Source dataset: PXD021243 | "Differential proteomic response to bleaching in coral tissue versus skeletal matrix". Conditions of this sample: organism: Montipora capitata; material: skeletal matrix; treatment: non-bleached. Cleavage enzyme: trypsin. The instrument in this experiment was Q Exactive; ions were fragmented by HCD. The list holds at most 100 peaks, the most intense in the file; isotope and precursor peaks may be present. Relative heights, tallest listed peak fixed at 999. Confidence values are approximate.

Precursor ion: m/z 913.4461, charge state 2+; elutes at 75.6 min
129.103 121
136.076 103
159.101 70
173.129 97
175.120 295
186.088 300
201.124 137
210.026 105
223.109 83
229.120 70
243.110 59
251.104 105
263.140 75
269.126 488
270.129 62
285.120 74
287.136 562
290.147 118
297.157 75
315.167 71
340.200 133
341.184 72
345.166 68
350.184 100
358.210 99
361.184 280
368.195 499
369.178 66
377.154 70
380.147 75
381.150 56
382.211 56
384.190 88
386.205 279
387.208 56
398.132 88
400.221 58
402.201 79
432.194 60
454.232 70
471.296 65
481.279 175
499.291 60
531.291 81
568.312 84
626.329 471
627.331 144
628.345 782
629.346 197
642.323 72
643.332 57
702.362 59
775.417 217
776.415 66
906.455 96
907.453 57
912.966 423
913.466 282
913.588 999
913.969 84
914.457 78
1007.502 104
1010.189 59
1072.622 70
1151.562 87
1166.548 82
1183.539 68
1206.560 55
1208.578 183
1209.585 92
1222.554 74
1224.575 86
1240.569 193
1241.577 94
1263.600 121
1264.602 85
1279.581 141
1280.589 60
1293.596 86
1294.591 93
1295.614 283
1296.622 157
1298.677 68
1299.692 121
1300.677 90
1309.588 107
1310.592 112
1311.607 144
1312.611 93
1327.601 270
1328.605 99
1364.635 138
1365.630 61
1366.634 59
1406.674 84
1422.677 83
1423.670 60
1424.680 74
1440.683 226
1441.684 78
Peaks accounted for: 175.12 is y1; 290.15 is y2; 1183.54 is y11; 1240.57 is y12; 1327.60 is y13; 1440.68 is y14; 186.09 is b2; 287.14 is b3; 386.21 is b4; 499.29 is b5; 626.33 is y6-H2O; 1222.55 is y12-H2O; 1309.59 is y13-H2O; 1422.68 is y14-H2O; 269.13 is b3-H2O; 368.20 is b4-H2O; 369.18 is b4-NH3; 481.28 is b5-H2O; 568.31 is b6-H2O; 358.21 is a4; 471.30 is a5; 173.13 is TV-CO internal; 201.12 is TV internal; 297.16 is NTV-H2O internal; 315.17 is NTV internal; 136.08 is imm Y; 270.13 is b3-H2O M+1; 387.21 is b4 M+1; 627.33 is y6-H2O M+1; 1241.58 is y12 M+1; 1310.59 is y13-H2O M+1; 1328.61 is y13 M+1; 1423.67 is y14-H2O M+1; 1424.68 is y14-H2O M+2; 1441.68 is y14 M+1
Best hit: ANTVLSGGSTMYPGISDR, very strong, 99%
Molecular formula: C76H124N22O28S; Theoretical neutral mass: 1824.8676 Da; Precursor mass error: +5.5 ppm; Backbone bonds with an ion: 8 of 17; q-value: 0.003; Precursor neutral mass: 1824.878 Da; Termini: one end was not made by the enzyme; Order taken from the database: A1-N2, G8-S16